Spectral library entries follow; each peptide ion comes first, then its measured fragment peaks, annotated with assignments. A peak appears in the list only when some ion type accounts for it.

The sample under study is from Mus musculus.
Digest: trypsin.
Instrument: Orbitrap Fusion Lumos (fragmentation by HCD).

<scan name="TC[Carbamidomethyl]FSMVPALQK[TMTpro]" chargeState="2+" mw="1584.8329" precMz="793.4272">
<peak_mz>1177.694 1090.660 959.623 860.554 843.527 763.504 708.287 692.463 627.225 609.217 579.379 562.354 561.369 496.187 478.176 451.321 430.780 410.241 409.155 395.139 377.128 366.148 348.138 318.146 308.106 305.215 300.136 282.182 280.111 262.086 235.108 234.091 169.097 141.102 120.081 104.053</peak_mz>
<RelativeIntensity>2 2 9 100 4 9 2 15 2 6 19 6 3 7 14 28 4 2 6 7 6 3 4 8 4 8 2 3 4 20 2 2 6 2 8 2</RelativeIntensity>
<annotation>"y8" "y7" "y6" "y5" "y5-NH3" "y4" "b6-H2O" "y3" "b5" "b5-H2O" "y2" "y2-NH3" "y2-H2O" "b4" "b4-H2O" "y1" "y5++" "PALQ internal" "b3" "C[Carbamidomethyl]FS internal" "C[Carbamidomethyl]FS-H2O internal" "FSM internal" "FSM-H2O internal" "SMV internal" "C[Carbamidomethyl]F internal" "tag ion" "SMV-H2O internal" "PAL internal" "C[Carbamidomethyl]F-CO internal" "b2" "FS internal" "a2" "PA internal" "PA-CO internal" "imm. F" "imm. M"</annotation>
</scan>
ID confidence: almost certain

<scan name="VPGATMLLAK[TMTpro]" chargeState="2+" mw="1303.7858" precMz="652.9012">
<peak_mz>1108.675 1051.644 980.614 879.567 748.526 670.360 635.442 603.367 594.361 571.291 557.278 539.265 529.282 522.358 458.207 451.320 440.284 426.236 408.224 398.241 346.181 327.167 325.188 305.215 297.192 254.150 233.096 226.119 197.129 169.134 155.082</peak_mz>
<RelativeIntensity>12 4 24 29 48 8 92 12 7 26 8 4 3 100 24 64 4 6 8 4 6 19 9 10 15 10 6 37 7 11 13</RelativeIntensity>
<annotation>"y8" "y7" "y6" "y5" "y4" "b7" "y3" "y9++" "y9-H2O++" "PGATML internal" "b6" "b6-H2O" "a6" "y2" "PGATM internal" "y1" "y5++" "b5" "b5-H2O" "a5" "TML internal" "PGAT internal" "b4" "tag ion" "a4" "b3" "TM internal" "PGA internal" "b2" "a2" "PG internal"</annotation>
</scan>
ID confidence: almost certain